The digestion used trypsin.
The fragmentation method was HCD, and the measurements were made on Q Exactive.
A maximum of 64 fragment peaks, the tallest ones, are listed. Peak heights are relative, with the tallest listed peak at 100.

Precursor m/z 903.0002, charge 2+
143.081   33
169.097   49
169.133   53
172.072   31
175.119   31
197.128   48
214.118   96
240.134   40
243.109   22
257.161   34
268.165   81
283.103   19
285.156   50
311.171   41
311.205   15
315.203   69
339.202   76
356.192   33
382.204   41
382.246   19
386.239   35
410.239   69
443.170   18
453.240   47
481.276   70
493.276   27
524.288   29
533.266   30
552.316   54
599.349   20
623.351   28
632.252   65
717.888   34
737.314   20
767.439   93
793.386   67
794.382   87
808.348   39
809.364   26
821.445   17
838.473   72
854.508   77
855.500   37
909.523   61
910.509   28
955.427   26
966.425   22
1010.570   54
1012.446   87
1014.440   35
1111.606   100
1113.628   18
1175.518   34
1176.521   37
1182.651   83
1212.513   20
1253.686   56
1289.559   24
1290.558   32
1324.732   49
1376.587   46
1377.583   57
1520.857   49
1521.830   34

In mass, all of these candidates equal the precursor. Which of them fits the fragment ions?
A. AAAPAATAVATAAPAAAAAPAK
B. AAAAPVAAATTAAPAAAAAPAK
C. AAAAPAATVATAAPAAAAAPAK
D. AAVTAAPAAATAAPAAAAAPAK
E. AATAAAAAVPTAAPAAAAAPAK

B

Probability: 99%
Annotation:
ion	m/z
b2	143.081
b3	214.118
internal AAP	240.134
a4	257.161
internal APV	268.165
b4	285.156
internal AAAP	311.171
y3	315.203
internal AAPV	339.202
b5	382.204
y4	386.239
internal PVAAA	410.239
b6	481.276
b7	552.316
y7	599.349
b8	623.351
y9	767.439
y10-NH3	821.445
y10	838.473
y11	909.523
y12	1010.570
y13	1111.606
y14	1182.651
y15	1253.686
y16	1324.732
y18	1520.857